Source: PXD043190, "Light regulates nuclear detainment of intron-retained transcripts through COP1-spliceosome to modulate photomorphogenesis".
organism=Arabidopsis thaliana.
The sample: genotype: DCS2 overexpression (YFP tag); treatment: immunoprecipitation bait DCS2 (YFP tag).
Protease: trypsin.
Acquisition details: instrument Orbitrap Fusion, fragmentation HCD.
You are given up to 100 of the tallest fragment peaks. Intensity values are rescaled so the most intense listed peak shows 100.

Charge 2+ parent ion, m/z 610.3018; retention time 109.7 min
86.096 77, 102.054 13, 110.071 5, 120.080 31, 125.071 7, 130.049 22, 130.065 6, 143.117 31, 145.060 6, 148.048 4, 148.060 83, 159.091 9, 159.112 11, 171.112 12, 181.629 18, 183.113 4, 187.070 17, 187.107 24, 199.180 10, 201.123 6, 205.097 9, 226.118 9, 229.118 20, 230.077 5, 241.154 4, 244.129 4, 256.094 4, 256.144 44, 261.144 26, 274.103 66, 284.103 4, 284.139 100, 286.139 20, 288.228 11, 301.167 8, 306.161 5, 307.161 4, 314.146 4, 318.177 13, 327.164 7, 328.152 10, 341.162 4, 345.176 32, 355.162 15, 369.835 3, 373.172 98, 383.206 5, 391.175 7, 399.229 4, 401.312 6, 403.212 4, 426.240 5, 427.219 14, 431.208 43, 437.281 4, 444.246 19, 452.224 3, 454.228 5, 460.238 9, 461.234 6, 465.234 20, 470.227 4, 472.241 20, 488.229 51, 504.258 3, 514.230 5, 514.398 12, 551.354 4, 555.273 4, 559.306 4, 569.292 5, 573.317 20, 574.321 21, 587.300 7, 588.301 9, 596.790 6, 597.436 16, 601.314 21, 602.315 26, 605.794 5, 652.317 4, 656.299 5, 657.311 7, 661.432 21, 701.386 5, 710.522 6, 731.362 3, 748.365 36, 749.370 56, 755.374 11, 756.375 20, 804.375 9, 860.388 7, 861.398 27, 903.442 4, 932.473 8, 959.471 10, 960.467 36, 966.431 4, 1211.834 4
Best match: VSGEVPWFGIE - confident, 99%
PTMs: none; Explained intensity: 50%; Bonds covered: 8 of 10; Observed mass: 1218.589 Da
Marked peaks: 86.096 (Imm-L/I); 102.054 (Imm-E); 120.080 (Imm-F); 130.049 (y1-H2O); 148.060 (y1); 159.091 (Imm-W); 159.112 (a2); 187.107 (b2); 226.118 (b3-H2O); 244.129 (b3); 256.094 (SGE-H2O internal); 261.144 (y2); 274.103 (SGE internal); 286.139 (GEV internal); 345.176 (a4); 355.162 (b4-H2O); 373.172 (b4); 383.206 (VPW internal); 391.175 (WFG internal); 431.208 (PWF internal); 444.246 (a5); 454.228 (b5-H2O); 465.234 (y4); 472.241 (b5); 488.229 (PWFG internal); 504.258 (WFGI internal); 569.292 (b6); 601.314 (PWFGI internal); 748.365 (y6); 755.374 (b7); 959.471 (b9)